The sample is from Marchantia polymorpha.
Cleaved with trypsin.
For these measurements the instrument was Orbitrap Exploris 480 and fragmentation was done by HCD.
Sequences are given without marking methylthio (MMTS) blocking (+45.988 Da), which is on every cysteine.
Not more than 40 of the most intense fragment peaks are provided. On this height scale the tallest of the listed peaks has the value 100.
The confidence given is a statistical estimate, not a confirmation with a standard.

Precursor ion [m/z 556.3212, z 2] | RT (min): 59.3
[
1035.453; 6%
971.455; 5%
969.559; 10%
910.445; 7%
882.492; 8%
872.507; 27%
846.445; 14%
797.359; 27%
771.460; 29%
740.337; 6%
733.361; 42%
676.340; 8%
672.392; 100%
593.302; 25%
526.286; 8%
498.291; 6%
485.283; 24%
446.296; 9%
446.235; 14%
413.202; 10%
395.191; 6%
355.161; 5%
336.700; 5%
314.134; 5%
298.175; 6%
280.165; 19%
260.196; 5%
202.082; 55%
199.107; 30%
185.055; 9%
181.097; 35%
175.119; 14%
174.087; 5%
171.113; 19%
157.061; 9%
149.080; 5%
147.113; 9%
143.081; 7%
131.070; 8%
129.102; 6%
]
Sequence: AAPTVPESVLK
Match confidence: 0.99
Chemical formula: C50H86N12O16
Precursor error: -0.6 ppm
Cleavages seen: 7 of 10
Specificity: one end was not made by the enzyme
Assignments: 129.102 y1-H2O, 143.081 b2, 147.113 y1, 260.196 y2, 280.165 internal-PTV-H2O, 298.175 internal-PTV, 314.134 internal-PES, 336.700 y6^2, 413.202 internal-VPES, 446.296 y4, 485.283 y9^2, 526.286 internal-PESVL, 672.392 y6, 771.460 y7, 872.507 y8, 969.559 y9